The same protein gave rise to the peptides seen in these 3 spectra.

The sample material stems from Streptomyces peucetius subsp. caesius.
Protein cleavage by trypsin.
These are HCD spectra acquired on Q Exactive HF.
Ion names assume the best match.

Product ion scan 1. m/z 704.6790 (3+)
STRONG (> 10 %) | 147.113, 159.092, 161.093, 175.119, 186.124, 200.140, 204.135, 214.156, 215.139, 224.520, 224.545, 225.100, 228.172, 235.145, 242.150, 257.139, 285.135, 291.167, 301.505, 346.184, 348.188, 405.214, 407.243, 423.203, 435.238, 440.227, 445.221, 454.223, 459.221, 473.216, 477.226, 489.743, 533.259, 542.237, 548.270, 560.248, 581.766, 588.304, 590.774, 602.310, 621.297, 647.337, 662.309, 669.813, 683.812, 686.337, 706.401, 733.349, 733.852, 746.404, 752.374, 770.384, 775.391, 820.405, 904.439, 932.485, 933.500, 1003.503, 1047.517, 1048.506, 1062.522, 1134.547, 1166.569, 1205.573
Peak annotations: {"y1": 147.113, "imm(W)": 159.092, "a2": 161.093, "y2-H2O": 186.124, "y2": 204.135, "int HS": 225.100, "int FH-CO": 257.139, "int FH": 285.135, "y3": 291.167, "y4": 348.188, "int HSPL": 435.238, "b8-H2O(2+)": 445.221, "b8(2+)": 454.223, "y5-H2O": 459.221, "b4": 473.216, "y5": 477.226, "b9(2+)": 489.743, "b10(2+)": 533.259, "b5-H2O": 542.237, "y6": 548.270, "b5": 560.248, "b11-H2O(2+)": 581.766, "b11(2+)": 590.774, "int PLHASD": 621.297, "y7": 647.337, "b12(2+)": 683.812, "b13(2+)": 733.349, "b13(2+) isotope": 733.852, "y8": 746.404, "b7-H2O": 752.374, "b7": 770.384, "y16(2+)": 820.405, "y9": 932.485, "y10": 1047.517, "y11": 1134.547, "y12": 1205.573}
Assignment: TSFHSPLHASDWVVAEGSGK, 0.99

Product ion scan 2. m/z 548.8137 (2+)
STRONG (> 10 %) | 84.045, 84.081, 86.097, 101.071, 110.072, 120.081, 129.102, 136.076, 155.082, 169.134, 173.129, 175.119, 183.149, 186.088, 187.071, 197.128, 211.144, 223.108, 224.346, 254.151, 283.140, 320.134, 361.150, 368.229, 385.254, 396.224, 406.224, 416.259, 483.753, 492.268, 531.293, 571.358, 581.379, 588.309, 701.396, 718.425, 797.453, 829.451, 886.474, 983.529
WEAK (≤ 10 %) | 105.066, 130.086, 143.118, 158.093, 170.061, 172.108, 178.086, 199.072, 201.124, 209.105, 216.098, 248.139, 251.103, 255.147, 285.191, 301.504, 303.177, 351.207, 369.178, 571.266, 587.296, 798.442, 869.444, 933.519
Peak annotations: {"imm(Q-NH3)": 84.045, "imm(L/I)": 86.097, "imm(Q)": 101.071, "int PG": 155.082, "y1-NH3": 158.093, "y1": 175.119, "a2": 183.149, "int GQ": 186.088, "b2": 211.144, "int PGQ": 283.140, "y2": 303.177, "a4": 368.229, "b4": 396.224, "y7-H2O(2+)": 406.224, "y3": 416.259, "y9-NH3(2+)": 483.753, "y9(2+)": 492.268, "y4": 531.293, "y5": 588.309, "y6": 701.396, "y7": 829.451, "y8-NH3": 869.444, "y8": 886.474, "y9": 983.529}
Assignment: LPGQLGDLQR, 0.90

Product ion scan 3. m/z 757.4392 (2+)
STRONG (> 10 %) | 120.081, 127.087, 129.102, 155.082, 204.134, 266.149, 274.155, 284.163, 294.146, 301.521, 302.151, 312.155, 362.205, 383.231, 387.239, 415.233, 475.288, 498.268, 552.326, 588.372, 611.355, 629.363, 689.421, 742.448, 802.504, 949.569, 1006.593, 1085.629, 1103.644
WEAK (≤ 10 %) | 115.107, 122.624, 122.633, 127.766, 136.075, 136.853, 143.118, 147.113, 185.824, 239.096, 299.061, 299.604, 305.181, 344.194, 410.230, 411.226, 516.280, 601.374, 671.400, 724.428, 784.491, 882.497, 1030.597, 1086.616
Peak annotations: {"imm(F)": 120.081, "int PG-CO": 127.087, "y1-H2O": 129.102, "y1": 147.113, "int PG": 155.082, "y2": 204.134, "a3": 284.163, "b3-H2O": 294.146, "int PGF": 302.151, "y3": 305.181, "b3": 312.155, "y4-H2O": 344.194, "y4": 362.205, "a4": 383.231, "b4": 411.226, "int PGFL": 415.233, "y5": 475.288, "int PGFLT": 516.280, "y11(2+)": 552.326, "y6": 588.372, "int PGFLTL": 629.363, "y7-H2O": 671.400, "y7": 689.421, "y8-H2O": 784.491, "y8": 802.504, "y9": 949.569, "y10": 1006.593, "y11-H2O": 1085.629, "y11-NH3": 1086.616, "y11": 1103.644}
Assignment: [Gln->pyro-Glu]-QSIVPGFLTLIGTGK, 0.99

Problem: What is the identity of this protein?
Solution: AIM24 family protein (OGH68_25220, A0ABY6IF18).

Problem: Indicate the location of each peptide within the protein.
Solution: TSFHSPLHASDWVVAEGSGK (62-81), QSIVPGFLTLIGTGK (119-133), LPGQLGDLQR (247-256).

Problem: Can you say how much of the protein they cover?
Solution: Covered: 45 of 260 residues = 17%.